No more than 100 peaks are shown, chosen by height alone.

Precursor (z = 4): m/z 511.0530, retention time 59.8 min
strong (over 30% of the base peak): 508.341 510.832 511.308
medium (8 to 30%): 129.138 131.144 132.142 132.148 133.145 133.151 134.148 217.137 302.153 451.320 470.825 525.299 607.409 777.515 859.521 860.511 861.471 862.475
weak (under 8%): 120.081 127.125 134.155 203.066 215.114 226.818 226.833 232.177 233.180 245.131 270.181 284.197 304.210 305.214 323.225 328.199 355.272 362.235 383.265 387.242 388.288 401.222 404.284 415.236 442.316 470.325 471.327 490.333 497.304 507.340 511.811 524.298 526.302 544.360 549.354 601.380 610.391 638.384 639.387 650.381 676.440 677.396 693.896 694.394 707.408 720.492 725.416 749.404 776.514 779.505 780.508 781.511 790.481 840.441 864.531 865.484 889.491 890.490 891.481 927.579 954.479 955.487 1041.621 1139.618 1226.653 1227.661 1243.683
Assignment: [TMTpro]-GYISDNFGK[TMTpro]K[TMTpro]
Confidence: very strong
Chemical formula: C75[13C]21H152N16[15N]6O25; Mass error: +0.2 ppm; Intensity explained: 35%; Cleavages seen: 9 of 9; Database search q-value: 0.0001; Residues the ladder does not order: none
Peaks accounted for:
- b2, 525.299
- reporter ion, 131.144
- reporter ion, 132.142
- reporter ion, 132.148
- y3^2, 470.825
- reporter ion, 133.145
- y1, 451.320
- reporter ion, 133.151
- reporter ion, 129.138
- reporter ion, 134.148
- b3, 638.384
- b1, 362.235
- a2, 497.304
- reporter ion, 134.155
- y4^2, 544.360
- cleaved tag, 305.214
- y3^2 13C, 471.327
- immonium F, 120.081
- b5, 840.441
- reporter ion, 127.125
- b2 13C, 526.302
- y2^2, 442.316
- y7-NH3^2 13C, 694.394
- y7-NH3^2, 693.896
- y5^2, 601.380
- b6, 954.479
- y6-NH3^2, 650.381
- b4, 725.416
- a3, 610.391
- b3 13C, 639.387
- b4-H2O, 707.408
- b6 13C, 955.487

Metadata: The sample was digested using trypsin. Measured on Orbitrap Fusion Lumos.